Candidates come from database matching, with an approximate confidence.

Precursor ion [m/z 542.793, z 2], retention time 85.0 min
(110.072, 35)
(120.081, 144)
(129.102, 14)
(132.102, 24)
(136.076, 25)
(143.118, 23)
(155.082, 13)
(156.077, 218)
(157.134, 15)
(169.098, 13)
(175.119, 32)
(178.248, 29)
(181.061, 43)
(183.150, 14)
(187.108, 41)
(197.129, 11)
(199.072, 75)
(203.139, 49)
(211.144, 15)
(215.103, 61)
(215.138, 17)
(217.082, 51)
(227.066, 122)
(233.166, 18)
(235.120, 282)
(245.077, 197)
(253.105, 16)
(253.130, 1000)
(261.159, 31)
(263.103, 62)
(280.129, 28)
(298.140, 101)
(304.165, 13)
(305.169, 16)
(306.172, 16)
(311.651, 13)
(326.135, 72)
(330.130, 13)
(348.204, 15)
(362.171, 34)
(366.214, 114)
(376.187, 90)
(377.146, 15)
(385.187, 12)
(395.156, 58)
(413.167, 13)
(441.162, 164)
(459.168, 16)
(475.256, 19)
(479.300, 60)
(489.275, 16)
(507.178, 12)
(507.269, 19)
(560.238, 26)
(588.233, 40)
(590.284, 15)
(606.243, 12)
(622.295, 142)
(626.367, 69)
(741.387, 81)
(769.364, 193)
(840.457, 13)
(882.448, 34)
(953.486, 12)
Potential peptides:
* HAAAGVDFLAL: leaning
Explained peaks: imm(H) (110.072), imm(F) (120.081), y1 (132.102), y2 (203.139), b7++ (311.651), b8++ (385.187), b6 (507.269), b7 (622.295), b8 (769.364), b9 (882.448), b10 (953.486)

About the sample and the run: Taxonomy: Moorella thermoacetica ATCC 39073. The sample: strain: ATCC 39073. Enzyme: trypsin. MS/MS on Orbitrap Fusion Lumos, fragmentation by HCD.